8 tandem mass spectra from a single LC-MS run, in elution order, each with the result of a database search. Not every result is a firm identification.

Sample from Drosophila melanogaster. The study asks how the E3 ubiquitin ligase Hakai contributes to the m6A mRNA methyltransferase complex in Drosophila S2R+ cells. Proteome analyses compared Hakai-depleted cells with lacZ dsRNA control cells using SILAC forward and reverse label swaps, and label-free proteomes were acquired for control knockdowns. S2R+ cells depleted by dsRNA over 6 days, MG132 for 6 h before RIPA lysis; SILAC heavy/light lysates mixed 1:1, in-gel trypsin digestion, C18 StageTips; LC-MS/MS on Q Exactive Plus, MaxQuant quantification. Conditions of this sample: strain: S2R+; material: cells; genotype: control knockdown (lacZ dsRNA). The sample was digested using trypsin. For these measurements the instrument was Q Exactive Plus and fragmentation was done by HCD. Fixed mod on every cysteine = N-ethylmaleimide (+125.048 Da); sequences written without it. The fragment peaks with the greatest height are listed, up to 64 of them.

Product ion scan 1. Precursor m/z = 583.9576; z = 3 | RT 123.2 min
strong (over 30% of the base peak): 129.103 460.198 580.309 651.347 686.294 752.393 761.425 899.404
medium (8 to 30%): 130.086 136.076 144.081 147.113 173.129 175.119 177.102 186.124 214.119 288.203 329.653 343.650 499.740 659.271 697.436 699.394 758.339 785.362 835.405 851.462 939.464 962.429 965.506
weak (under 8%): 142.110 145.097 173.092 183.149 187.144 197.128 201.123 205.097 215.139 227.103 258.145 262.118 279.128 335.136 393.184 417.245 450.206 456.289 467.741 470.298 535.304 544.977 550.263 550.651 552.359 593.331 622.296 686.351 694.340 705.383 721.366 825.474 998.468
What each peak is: y1 +R (175.119), y2 +L (288.203), y3 +E (417.245), y4 +Y (580.309), y5 +A (651.347), y6 +T (752.393), y7 +V (851.462), y8 +N (965.506), b3 +(+42.01)-RM(+15.99)N (460.198), b4 2+ +P (279.128), b5 +E (686.294), b5 2+ (343.650), b6 +V (785.362), b6 2+ (393.184), b7 +N (899.404), b7 2+ (450.206), b8 +V (998.468), b8 2+ (499.740), b9 2+ +T (550.263), y12-NH3 2+ (694.340), b5-CH4SO (622.296), b5-NH3 2+ (335.136), b6-CH4SO (721.366), b7-CH4SO (835.405), int. TA-CO (145.097), int. TA (173.092), int. VT-CO (173.129), int. VN-CO (186.124), int. VT (201.123), int. VN (214.119), int. PE (227.103), imm(Y) (136.076)
Possible peptides:
* (+42.01)-RM(+15.99)NPEVNVTAYELR	medium, 80%
* none of these	very low, 20%

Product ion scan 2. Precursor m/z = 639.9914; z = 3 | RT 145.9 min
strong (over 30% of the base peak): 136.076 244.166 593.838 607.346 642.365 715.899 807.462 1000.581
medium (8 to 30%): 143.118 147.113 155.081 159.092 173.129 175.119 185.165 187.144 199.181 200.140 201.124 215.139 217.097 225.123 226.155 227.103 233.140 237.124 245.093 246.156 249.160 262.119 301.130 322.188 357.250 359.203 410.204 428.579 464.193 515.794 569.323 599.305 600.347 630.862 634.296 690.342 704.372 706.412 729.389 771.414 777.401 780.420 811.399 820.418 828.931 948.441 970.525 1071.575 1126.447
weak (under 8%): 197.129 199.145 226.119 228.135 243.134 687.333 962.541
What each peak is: y1 +K (147.113), y2 +P (244.166), y3 +I (357.250), y5 +SY (607.346), y6 +V (706.412), y7 +T (807.462), y8 +Y (970.525), y9 +T (1071.575), y13 2+ (771.414), y14 2+ +N(+0.98) (828.931), b2 +FN (262.119), b8 (948.441), y2-H2O (226.155), y14-NH3 2+ (820.418), b2-NH3 (245.093), imm(Y) (136.076)
Possible peptides:
* FNN(+0.98)DKNLTYTVSYIPK	fairly high, 85%
* FNNDKN(+0.98)LTYTVSYIPK	very low, 10%
The site of the modification is ambiguous.
Chemical formula: C88H132N20O28
Calculated monoisotopic mass: 1916.9520 Da
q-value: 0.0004

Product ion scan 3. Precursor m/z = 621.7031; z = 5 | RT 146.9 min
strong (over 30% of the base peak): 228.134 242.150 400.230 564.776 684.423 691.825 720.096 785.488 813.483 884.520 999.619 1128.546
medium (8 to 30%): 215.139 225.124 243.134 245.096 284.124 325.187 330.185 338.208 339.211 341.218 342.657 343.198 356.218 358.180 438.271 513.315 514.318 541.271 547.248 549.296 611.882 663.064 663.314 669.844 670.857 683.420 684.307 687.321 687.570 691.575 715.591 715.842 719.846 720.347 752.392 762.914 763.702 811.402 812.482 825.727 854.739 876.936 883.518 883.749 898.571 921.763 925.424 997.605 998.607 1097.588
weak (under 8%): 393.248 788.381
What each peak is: y4 (547.248), y5 +H (684.307), y5 2+ (342.657), y9 (1128.546), y9 2+ (564.776), y11 2+ +PI (669.844), y14 2+ +PGE (811.402), y14 3+ (541.271), y20 3+ (763.702), y21 3+ +W (825.727), y22 3+ +S (854.739), y23 3+ +S (883.749), y24 3+ +N (921.763), b2 +NL (228.134), b3 +I (341.218), int. PGE (284.124)
Possible peptides:
* NLINSSWSDHEAKPGEPIPFSIHEQDR selected as M+1	fairly high, 85%
* none of these	very low, 15%
Chemical formula: C136H203N39O45
Calculated monoisotopic mass: 3102.4795 Da
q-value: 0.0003

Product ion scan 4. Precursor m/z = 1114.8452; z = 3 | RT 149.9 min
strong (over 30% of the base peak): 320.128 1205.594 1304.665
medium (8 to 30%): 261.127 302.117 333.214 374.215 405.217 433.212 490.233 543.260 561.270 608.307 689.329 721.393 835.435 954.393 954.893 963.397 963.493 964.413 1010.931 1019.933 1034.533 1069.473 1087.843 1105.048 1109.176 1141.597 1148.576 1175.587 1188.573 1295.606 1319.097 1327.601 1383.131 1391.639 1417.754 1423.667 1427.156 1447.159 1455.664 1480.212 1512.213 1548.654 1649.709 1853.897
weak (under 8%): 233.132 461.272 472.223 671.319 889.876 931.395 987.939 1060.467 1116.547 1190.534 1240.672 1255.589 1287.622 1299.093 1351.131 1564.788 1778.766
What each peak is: y3 +SVK (333.214), y4 +Q (461.272), y14 (1564.788), y22 2+ (1255.589), y23 2+ +S (1299.093), y24 2+ +G (1327.601), y25 2+ +Q (1391.639), y26 2+ +A (1427.156), y27 2+ +G (1455.664), y28 2+ +L (1512.213), b3 +ATM(+15.99) (320.128), b4 +L (433.212), b5 +G (490.233), b6 +A (561.270), b7 +Q (689.329), b15 (1548.654), b16 +T (1649.709), b17 +E (1778.766), b17 2+ (889.876), y24-NH3 2+ (1319.097), y25-NH3 2+ (1383.131), y27-NH3 2+ (1447.159), b3-H2O (302.117), b5-H2O (472.223), b6-H2O (543.260), b7-H2O (671.319), a4 (405.217), precursor-NH3 3+ (1109.176), int. M(+15.99)L-CO (233.132), int. M(+15.99)L (261.127)
Possible peptides:
* ATM(+15.99)LGAQGSDEDREATEMLVGNAQNLM(+31.99)QSVK	very low, 30%
* ATM(+15.99)LGAQGSDEDREATEM(+31.99)LVGNAQNLMQSVK	very low, 5%
* none of these	medium, 65%
The site of the modification is ambiguous.

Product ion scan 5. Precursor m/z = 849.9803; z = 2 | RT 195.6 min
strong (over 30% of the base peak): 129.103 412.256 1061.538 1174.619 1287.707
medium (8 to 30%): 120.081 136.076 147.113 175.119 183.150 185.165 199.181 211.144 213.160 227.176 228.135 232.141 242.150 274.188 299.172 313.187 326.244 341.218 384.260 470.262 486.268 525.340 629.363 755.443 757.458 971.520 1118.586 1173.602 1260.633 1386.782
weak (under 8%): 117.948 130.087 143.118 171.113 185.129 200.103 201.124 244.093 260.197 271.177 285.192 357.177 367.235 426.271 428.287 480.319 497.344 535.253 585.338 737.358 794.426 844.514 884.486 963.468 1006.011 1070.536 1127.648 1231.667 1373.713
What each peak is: y1 +R (175.119), y2 +G (232.141), y7 (737.358), y10 +PNL (1061.538), y11 +L (1174.619), y12 +I (1287.707), y13 +V (1386.782), b2 +IA (185.129), b3 +G (242.150), b4 +A (313.187), b5 +V (412.256), b6 +I (525.340), a4 (285.192), a5 (384.260), a6 (497.344), int. AGA (200.103), int. GAV (228.135), int. AGAV (299.172), int. VIL (326.244), int. GAVI (341.218), imm(Y) (136.076)
Possible peptides:
* IAGAVILPNLGGIYN(+0.98)GR	fairly high, 95%
Chemical formula: C77H127N21O22
Calculated monoisotopic mass: 1697.9465 Da
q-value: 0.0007

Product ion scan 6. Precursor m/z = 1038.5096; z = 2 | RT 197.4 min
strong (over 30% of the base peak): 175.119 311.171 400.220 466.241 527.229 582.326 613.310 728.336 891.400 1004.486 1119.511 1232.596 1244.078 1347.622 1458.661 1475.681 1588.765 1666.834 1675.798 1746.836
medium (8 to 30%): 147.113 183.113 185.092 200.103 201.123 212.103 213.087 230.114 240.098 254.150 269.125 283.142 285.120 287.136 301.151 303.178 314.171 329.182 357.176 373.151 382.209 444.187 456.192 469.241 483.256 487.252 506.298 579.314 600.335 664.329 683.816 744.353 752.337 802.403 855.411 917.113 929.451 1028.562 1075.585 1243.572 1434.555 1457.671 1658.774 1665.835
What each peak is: y1 +R (175.119), y2 +Q (303.178), y3 +Y (466.241), y4 +F (613.310), y5 +D (728.336), y6 +Y (891.400), y7 +I (1004.486), y8 +D (1119.511), y9 +L (1232.596), y10 +D (1347.622), y11 +Q (1475.681), y12 +L (1588.765), y13 +S (1675.798), y14 +A (1746.836), b2 +VT (201.123), b3 +Q (329.182), b4 +A (400.220), b5 +S (487.252), b6 +L (600.335), y11-H2O (1457.671), y11-NH3 (1458.661), y13-NH3 (1658.774), b2-H2O (183.113), b3-H2O (311.171), b4-H2O (382.209), b5-H2O (469.241), b6-H2O (582.326), int. QA (200.103), int. TQ-H2O (212.103), int. TQ (230.114), int. QAS-H2O (269.125), int. TQA-H2O (283.142), int. QAS (287.136), int. TQA (301.151), int. LQD (357.176)
Possible peptides:
* VTQASLQDLDIYDFYQR selected as M+1	high, 99%
Chemical formula: C93H139N23O31
Calculated monoisotopic mass: 2074.0007 Da
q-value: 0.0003

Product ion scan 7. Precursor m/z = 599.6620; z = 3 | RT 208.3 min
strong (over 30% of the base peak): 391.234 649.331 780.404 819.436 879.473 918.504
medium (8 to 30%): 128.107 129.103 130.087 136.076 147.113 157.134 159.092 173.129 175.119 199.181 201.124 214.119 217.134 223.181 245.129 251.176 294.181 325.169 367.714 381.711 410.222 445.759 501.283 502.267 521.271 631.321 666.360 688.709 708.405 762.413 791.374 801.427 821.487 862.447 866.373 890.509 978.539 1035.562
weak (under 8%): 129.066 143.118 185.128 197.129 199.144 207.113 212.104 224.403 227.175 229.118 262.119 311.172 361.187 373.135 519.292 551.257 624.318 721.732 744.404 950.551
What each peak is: y1 +K (147.113), y2 +F (294.181), y3 +P (391.234), y4 +Q (519.292), y5 +F (666.360), y6 +N (780.404), y7 +V (879.473), y8 +V (978.539), y9 +G (1035.562), b4 (521.271), b5 +Q (649.331), b5 2+ (325.169), b6 +L (762.413), b6 2+ (381.711), b7 +G (819.436), b7 2+ (410.222), b8 +V (918.504), y1-H2O (129.103), y1-NH3 (130.087), y4-H2O (501.283), y4-NH3 (502.267), y7-NH3 (862.447), b2-H2O (251.176), b5-H2O (631.321), b6-H2O (744.404), b7-H2O (801.427), a1 (128.107), a8 (890.509), int. VV (199.144), int. VN (214.119), int. PF-CO (217.134), int. PF (245.129), int. NF (262.119), int. VNF (361.187)
Possible peptides:
* (+42.01)-LLHDQLGVVNFQPFK	medium, 80%
* none of these	very low, 20%

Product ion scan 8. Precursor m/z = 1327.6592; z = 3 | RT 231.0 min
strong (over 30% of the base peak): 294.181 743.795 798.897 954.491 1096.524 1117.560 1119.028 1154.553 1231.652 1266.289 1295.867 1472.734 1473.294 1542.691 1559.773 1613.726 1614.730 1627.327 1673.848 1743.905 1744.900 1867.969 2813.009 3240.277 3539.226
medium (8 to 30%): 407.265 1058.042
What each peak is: y2 +FK (294.181), y3 +I (407.265), y8 (954.491), y9 +Y (1117.560), y12 +NQL (1472.734), y13 +S (1559.773), y15 +AI (1743.905), b12 (1542.691), b13 +A (1613.726), b19 2+ (1119.028), b20 2+ +A (1154.553), b13 iso1 (1614.730), y15 iso1 (1744.900)
Possible peptides:
* VM(+15.99)DYINRLENYDAPDIANIAISNQLYEEAFAIFK selected as M+1	fairly high, 90%
Chemical formula: C180H271N43O57S
Calculated monoisotopic mass: 3978.9350 Da
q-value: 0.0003